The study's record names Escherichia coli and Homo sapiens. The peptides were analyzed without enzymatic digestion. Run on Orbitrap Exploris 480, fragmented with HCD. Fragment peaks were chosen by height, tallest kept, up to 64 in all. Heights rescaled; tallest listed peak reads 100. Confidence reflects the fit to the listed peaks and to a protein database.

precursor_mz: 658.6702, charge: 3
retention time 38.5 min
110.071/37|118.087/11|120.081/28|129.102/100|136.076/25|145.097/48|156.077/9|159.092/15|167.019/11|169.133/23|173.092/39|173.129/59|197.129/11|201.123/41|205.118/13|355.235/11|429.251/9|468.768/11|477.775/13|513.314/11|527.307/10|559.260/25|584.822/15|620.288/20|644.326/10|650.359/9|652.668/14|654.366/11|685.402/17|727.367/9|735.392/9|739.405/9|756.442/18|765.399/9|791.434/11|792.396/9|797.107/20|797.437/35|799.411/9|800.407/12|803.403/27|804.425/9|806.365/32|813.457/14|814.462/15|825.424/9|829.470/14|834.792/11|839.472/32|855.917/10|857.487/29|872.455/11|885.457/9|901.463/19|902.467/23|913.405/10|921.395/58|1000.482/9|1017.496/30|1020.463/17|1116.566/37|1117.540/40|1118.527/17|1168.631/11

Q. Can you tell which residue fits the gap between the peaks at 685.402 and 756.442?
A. The gap is 71.040, which matches alanine (A), residue mass 71.037.

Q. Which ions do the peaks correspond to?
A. y1 +V (118.087), y2 +S (205.118), y6 (620.288), y7 +W (806.365), y8 +D (921.395), y9 +V (1020.463), y10 2+ +P (559.260), y16 2+ (901.463), b2 +TA (173.092), b6 (685.402), b7 +A (756.442), b8 +T (857.487), b8 2+ (429.251), b9 2+ +P (477.775), b10 2+ +V (527.307), b11 +D (1168.631), b11 2+ (584.822), b14 2+ +WKD (799.411), b16 2+ +GD (885.457), b7-NH3 (739.405), b8-H2O (839.472), b9-H2O 2+ (468.768), a2 (145.097), precursor-H2O 3+ (652.668), int(EKRV) (513.314), imm. W (159.092)

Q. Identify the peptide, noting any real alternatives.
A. TAEKRVATPVDWKDGDSV
Probability: 99%

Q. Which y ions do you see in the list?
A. y1, y2, y6, y7, y8, y9, y10 and y16.

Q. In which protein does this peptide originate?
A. Peroxiredoxin-6 (PRDX6, P30041, Homo sapiens), residues 170 to 187.